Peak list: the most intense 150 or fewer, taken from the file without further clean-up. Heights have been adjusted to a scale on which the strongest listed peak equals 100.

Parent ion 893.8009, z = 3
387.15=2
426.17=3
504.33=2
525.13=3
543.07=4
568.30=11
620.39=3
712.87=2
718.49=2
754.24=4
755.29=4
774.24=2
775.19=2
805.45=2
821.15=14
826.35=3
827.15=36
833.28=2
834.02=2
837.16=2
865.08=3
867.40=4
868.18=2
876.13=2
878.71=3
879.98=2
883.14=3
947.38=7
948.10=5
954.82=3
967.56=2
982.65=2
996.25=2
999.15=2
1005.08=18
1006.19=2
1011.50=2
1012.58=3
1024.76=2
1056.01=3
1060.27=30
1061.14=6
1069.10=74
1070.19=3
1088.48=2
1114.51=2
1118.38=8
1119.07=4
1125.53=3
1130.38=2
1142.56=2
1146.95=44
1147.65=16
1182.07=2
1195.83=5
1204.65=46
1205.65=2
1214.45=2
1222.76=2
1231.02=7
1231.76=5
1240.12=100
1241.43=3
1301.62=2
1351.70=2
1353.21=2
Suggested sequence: SLADGVQDEVAEIIKEDLWPNPLK
Conf.: confident
PTMs: none
Calculated mass: 2678.3803 Da
Precursor error: +0.2 ppm
Cleavages seen: 13 of 23
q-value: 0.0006
Neutral mass: 2678.381 Da
Residues the ladder does not order: S1-L2, A11-E12, I13-D17, P20-K24
Ion assignments:
- 568.30: y5
- 754.24: y6
- 867.40: y7
- 833.28: y14^2
- 883.14: y15^2
- 947.38: y16^2
- 1005.08: y17^2
- 1069.10: y18^2
- 1118.38: y19^2
- 1146.95: y20^2
- 1204.65: y21^2
- 1240.12: y22^2
- 827.15: y22^3
- 387.15: b4
- 1214.45: b12
- 821.15: y22-H2O^3
- 426.17: b5-H2O
- 525.13: b6-H2O
- 1060.27: y18-H2O^2 or y18-NH3^2

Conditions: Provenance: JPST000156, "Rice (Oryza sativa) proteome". The sample originates from Oryza sativa. The sample: material: undifferentiated cultured cells; extract: tryptic digest. The protease used was trypsin. Measurements were performed with LTQ Orbitrap as the instrument. MS2 resolution: low (0.5 m/z tolerance).